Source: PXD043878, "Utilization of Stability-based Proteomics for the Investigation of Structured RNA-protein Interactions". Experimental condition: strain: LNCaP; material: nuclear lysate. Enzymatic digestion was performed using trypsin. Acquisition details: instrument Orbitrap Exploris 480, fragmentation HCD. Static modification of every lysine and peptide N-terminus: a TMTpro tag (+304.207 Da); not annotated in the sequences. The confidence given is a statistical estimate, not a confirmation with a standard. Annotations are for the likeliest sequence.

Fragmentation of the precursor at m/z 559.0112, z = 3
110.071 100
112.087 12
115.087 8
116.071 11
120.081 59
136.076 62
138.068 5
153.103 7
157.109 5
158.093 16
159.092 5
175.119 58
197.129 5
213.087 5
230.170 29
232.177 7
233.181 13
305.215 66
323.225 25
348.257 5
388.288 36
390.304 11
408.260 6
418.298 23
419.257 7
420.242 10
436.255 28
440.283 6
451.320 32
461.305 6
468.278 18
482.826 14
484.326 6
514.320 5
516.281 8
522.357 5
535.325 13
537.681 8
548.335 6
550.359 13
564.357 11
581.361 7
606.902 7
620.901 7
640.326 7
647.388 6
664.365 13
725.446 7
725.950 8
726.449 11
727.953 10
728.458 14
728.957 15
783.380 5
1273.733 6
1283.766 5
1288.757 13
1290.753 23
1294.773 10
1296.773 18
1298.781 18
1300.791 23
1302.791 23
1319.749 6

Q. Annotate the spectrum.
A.
m/z 112.087: R-NH3 immonium
m/z 136.076: Y immonium
m/z 157.109: y1-H2O+
m/z 158.093: y1-NH3+
m/z 175.119: y1+
m/z 305.215: cleaved tag
m/z 390.304: a1+
m/z 418.298: b1+
m/z 482.826: b3++
m/z 484.326: y4-CH4SO+
m/z 537.681: parent-CH4SO+++
m/z 564.357: b4++
m/z 620.901: b5++
m/z 647.388: y5-CH4SO+

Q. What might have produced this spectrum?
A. IKNYILM[+15.9949]R [98%]

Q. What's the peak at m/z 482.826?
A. m/z 482.826 corresponds to b3++, i.e. the first 3 residues (IKN), charge 2+.

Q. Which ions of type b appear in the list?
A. b1, b3, b4 and b5.

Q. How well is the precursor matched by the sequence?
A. The calculated value is m/z 559.0122, and the resulting error is -1.8 ppm.